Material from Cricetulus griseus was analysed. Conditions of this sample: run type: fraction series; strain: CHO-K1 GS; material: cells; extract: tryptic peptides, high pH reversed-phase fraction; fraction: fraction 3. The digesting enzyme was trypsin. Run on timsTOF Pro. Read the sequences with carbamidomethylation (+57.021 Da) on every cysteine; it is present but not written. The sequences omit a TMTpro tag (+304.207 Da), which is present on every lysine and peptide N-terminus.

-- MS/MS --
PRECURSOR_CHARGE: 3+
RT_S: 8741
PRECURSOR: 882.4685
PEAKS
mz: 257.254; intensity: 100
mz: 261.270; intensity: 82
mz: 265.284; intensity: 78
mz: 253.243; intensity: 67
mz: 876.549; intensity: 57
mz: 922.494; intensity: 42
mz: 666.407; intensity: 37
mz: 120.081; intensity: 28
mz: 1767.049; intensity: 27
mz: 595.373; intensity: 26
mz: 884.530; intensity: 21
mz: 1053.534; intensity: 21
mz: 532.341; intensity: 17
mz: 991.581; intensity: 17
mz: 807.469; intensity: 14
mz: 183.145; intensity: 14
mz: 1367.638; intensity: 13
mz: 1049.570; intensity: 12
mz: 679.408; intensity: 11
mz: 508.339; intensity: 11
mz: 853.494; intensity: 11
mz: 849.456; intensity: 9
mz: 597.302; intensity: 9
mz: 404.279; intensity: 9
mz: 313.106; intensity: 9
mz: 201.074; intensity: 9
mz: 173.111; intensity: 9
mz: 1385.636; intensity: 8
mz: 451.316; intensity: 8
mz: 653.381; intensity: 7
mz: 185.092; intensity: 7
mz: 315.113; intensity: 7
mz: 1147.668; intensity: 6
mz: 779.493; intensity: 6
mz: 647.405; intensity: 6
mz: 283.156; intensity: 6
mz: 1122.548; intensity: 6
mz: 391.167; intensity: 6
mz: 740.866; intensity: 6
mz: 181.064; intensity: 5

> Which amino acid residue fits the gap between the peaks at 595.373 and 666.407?
The peaks are 71.034 apart, matching alanine (A) with residue mass 71.037.

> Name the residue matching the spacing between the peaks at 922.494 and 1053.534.
Peak-to-peak difference 131.040; matches methionine (M), residue mass 131.040.

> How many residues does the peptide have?
Residues: 19.

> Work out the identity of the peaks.
mz,ion
120.081,immonium F
404.279,b1
451.316,y1
508.339,y2
532.341,b2
595.373,y3
666.407,y4
679.408,b3
779.493,y5
807.469,b4
876.549,y6
922.494,b5
991.581,y7
1053.534,b6
1147.668,y9
1367.638,b9-H2O
1385.636,b9

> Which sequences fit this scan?
VQFQDMCATIGVDPLASGK [almost certain]

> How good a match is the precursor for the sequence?
The m/z should be 882.4689 in theory, so the error is -0.5 ppm.

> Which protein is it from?
Vacuolar-sorting protein SNF8 (Snf8, G3HJN4), residues 66 to 84.